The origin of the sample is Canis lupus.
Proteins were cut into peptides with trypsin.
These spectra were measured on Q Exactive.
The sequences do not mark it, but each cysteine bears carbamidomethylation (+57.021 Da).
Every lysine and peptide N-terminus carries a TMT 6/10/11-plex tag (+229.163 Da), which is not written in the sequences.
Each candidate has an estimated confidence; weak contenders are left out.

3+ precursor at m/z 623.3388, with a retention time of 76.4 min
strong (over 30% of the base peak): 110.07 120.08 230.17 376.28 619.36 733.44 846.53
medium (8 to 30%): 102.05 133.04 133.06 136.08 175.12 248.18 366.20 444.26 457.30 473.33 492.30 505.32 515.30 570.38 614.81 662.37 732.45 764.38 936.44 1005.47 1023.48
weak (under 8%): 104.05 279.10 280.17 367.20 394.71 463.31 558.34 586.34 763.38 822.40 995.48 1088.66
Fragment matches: 376.28 is y1; 505.32 is y2; 619.36 is y3; 732.45 is y4; 444.26 is b2; 515.30 is b3; 662.37 is b4; 822.40 is b5; 936.44 is b7; 1023.48 is b8; 1005.47 is b8-H2O; 995.48 is a8; 102.05 is imm E; 120.08 is imm F; 133.04 is imm C(cam); 230.17 is tag ion
Best candidate: VDAFCGGSIINEK
Match confidence: 0.99
Modified residues: only the fixed ones
Chemical formula: C76[13C]8H136N18[15N]2O25S
Calculated mass: 1866.9915 Da
Mass error: +1.6 ppm
Share of listed intensity explained: 48%
Bonds covered: 10 of 12
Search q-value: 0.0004
From protein: Coagulation factor IX (F9, P19540)
Residues: 239-251
Organism: Canis lupus
Precursor neutral mass: 1866.995 Da